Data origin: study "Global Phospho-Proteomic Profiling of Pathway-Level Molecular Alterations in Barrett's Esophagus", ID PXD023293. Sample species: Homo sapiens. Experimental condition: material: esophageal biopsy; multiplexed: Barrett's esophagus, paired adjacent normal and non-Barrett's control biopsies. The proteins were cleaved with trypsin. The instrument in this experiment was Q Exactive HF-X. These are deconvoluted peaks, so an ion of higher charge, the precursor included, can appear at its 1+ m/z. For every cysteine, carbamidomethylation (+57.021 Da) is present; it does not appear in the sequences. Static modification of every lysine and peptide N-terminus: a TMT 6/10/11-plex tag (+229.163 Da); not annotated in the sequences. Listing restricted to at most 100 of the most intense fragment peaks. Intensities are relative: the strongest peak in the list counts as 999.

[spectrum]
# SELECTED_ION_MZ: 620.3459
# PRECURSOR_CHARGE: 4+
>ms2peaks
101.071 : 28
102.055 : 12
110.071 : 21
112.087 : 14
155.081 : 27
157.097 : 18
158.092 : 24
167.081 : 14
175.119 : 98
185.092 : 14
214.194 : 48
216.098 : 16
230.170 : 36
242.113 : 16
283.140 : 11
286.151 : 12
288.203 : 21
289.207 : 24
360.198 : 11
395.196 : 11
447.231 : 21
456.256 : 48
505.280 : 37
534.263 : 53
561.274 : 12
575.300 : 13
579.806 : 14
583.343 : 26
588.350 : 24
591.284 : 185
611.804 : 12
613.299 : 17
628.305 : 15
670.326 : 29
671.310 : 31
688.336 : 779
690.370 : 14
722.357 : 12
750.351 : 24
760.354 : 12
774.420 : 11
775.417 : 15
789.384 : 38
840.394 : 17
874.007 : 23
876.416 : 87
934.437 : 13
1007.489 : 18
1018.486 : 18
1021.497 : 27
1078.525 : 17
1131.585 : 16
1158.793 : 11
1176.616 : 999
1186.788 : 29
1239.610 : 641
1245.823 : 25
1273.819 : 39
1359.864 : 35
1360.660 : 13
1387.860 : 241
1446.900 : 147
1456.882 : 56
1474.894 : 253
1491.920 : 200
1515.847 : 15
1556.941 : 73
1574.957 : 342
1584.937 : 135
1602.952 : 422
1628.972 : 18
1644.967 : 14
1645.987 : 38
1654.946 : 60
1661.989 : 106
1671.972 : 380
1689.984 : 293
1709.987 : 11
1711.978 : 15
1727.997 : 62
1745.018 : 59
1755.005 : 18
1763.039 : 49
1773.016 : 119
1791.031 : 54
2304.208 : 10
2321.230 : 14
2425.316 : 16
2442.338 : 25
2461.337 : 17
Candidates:
#1 KKQNSNSQSTPGSSGQR [0.99]
Theoretical neutral mass: 2477.3555 Da
Matched intensity: 59%
Bond coverage: 12 of 16
Measured neutral mass: 2477.354 Da
Order not fixed by the main ion series: K1-N4, G15-Q16
Peak annotations:
- imm Q, 101.071
- imm R-17, 112.087
- int PG, 155.081
- y1-17, 158.092
- y1, 175.119
- int SQ, 216.098
- intact tag, 230.170
- int PGS, 242.113
- y2-17, 286.151
- y3, 360.198
- y8(2+), 395.196
- y4, 447.231
- y5, 534.263
- y6, 591.284
- y7-18, 670.326
- y7-17, 671.310
- y7, 688.336
- y8, 789.384
- y9, 876.416
- a4, 1158.793
- b4, 1186.788
- a5, 1245.823
- b5, 1273.819
- a6, 1359.864
- b6, 1387.860
- a7, 1446.900
- b7-18, 1456.882
- b7, 1474.894
- a8, 1574.957
- b8-18, 1584.937
- b8, 1602.952
- a9, 1661.989
- b9-18, 1671.972
- b9, 1689.984
- a10, 1763.039
- b10-18, 1773.016
- b10, 1791.031